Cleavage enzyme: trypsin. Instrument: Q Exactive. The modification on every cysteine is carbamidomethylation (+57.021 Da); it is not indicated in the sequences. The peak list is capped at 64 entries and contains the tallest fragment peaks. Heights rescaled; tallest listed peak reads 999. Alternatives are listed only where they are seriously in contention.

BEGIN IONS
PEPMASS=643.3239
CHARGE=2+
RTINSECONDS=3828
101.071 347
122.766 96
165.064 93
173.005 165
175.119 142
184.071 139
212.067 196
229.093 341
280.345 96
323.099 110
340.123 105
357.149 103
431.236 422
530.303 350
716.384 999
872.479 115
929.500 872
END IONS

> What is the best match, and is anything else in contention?
NNQGGVWVQQR - 0.99

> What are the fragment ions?
101.071 -> immonium Q | 175.119 -> y(1) | 212.067 -> b(2)-NH3 | 229.093 -> b(2) | 340.123 -> b(3)-NH3 | 357.149 -> b(3) | 431.236 -> y(3) | 530.303 -> y(4) | 716.384 -> y(5) | 872.479 -> y(7) | 929.500 -> y(8)

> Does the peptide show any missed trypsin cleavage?
There are none.

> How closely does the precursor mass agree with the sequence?
The calculated value is m/z 643.3234, and the resulting error is +0.7 ppm.